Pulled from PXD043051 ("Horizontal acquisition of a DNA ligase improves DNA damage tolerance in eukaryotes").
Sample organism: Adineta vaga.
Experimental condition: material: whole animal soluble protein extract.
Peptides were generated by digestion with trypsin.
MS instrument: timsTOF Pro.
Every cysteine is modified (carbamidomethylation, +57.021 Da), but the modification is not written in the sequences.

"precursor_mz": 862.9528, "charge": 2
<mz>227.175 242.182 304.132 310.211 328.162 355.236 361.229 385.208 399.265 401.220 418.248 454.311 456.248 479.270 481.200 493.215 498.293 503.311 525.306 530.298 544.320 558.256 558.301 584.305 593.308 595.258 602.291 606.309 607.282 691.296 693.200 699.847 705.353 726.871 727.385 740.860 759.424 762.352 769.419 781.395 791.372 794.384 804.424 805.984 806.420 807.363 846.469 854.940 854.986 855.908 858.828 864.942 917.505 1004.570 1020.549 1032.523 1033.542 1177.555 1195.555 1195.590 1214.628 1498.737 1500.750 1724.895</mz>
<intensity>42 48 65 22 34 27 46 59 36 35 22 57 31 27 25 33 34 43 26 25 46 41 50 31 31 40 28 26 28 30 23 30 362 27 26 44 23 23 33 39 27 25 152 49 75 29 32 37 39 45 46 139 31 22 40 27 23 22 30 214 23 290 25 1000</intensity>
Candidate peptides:
- LLTAMYDLVGETDRK (high, 99%)
Precursor error: +5.5 ppm
Bonds covered: 9 of 14
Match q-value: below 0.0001
Observed mass: 1723.891 Da
Peak labels:
| m/z | ion |
|---|---|
| 1724.895 | prec |
| 705.353 | y6 |
| 1498.737 | y13 |
| 1195.590 | y10 |
| 804.424 | y7 |
| 806.420 | y14^2 |
| 304.132 | internal TAM |
| 385.208 | internal DLVG |
| 740.860 | y13-H2O^2 |
| 227.175 | b2 |
| 1020.549 | b9 |
| 781.395 | b14-NH3^2 |
| 399.265 | b4 |
| 401.220 | y3-NH3 |
| 917.505 | y8 |
| 1032.523 | y9 |
| 530.298 | b5 |
| 310.211 | b3-H2O |
| 418.248 | y3 |